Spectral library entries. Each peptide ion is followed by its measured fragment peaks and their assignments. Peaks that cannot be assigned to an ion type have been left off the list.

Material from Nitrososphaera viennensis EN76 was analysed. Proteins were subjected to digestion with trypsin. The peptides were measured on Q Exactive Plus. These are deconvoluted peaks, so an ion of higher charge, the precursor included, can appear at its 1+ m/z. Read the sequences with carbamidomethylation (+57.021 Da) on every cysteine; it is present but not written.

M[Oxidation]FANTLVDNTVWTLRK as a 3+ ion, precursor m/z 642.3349
[
147.113 | 35 "y1"
159.092 | 115 "immonium W"
186.088 | 57 "int AN"
187.144 | 34 "int TL-CO"
201.122 | 29 "int TV"
215.139 | 42 "int TL"
216.098 | 49 "int NT"
230.077 | 44 "int DN"
231.113 | 84 "b2-CH4SO"
267.116 | 603 "a2"
287.135 | 166 "int ANT"
295.111 | 217 "b2"
311.170 | 33 "int NTL-H2O"
329.183 | 26 "int NTL"
366.149 | 149 "b3"
401.753 | 34 "y6^2"
517.241 | 51 "b5-CH4SO"
517.344 | 245 "y4"
581.237 | 44 "b5"
630.327 | 52 "b6-CH4SO"
694.317 | 27 "b6"
703.425 | 999 "y5"
729.395 | 35 "b7-CH4SO"
780.422 | 35 "y13^2"
802.494 | 329 "y6"
903.544 | 101 "y7"
1017.588 | 116 "y8"
1114.598 | 37 "y9-H2O"
1115.589 | 76 "y9-NH3"
1132.618 | 372 "y9"
1231.684 | 135 "y10"
]
Confidence in the match: high

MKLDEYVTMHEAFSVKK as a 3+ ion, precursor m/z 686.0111
[
147.113 | 493 "y1"
201.124 | 127 "int VT"
229.119 | 296 "int LD"
243.115 | 84 "b2-NH3"
245.077 | 85 "int DE"
260.143 | 562 "b2"
275.208 | 382 "y2"
358.161 | 170 "int LDE"
373.226 | 402 "b3"
608.376 | 75 "y5"
679.410 | 78 "y6"
808.452 | 448 "y7"
945.511 | 292 "y8"
1076.573 | 96 "y9"
1177.589 | 315 "y10"
1276.679 | 116 "y11"
1683.799 | 246 "y14"
1796.889 | 999 "y15"
]
Confidence in the match: high

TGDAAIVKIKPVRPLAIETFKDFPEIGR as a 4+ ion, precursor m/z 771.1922
[
228.170 | 45 "int VK"
274.103 | 255 "b3"
345.140 | 92 "b4"
345.224 | 96 "y3"
398.167 | 107 "b5-H2O"
416.177 | 227 "b5"
511.251 | 48 "b6-H2O"
529.262 | 139 "b6"
571.320 | 506 "y5"
628.332 | 51 "b7"
718.388 | 348 "y6"
833.416 | 482 "y7"
937.068 | 85 "b18^2"
961.511 | 211 "y8"
1209.628 | 114 "y10"
1956.167 | 70 "b19-H2O"
1974.171 | 107 "b19"
2085.156 | 254 "y18"
2121.243 | 207 "b20"
2213.247 | 144 "y19"
2326.335 | 250 "y20"
2364.372 | 163 "b22"
2454.427 | 286 "y21"
2511.431 | 45 "b23"
2553.495 | 539 "y22"
2666.576 | 269 "y23"
2737.604 | 298 "y24"
2808.668 | 210 "y25"
3081.750 | 999 "parent"
]
Confidence in the match: high

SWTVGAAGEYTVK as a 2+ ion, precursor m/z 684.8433
[
129.102 | 62 "y1-H2O"
147.113 | 105 "y1"
159.092 | 88 "immonium W"
173.129 | 249 "int TV-CO"
201.124 | 76 "int TV"
240.098 | 139 "int AGE-H2O"
246.124 | 685 "a2"
246.181 | 66 "y2"
258.108 | 204 "int AGE"
274.118 | 895 "b2"
299.172 | 79 "int VGAA"
347.229 | 131 "y3"
357.155 | 415 "b3-H2O"
375.166 | 228 "b3"
456.227 | 117 "b4-H2O"
510.294 | 104 "y4"
696.354 | 272 "y6"
767.393 | 276 "y7"
838.432 | 140 "y8"
895.452 | 999 "y9"
994.519 | 350 "y10"
1095.568 | 504 "y11"
]
Confidence in the match: high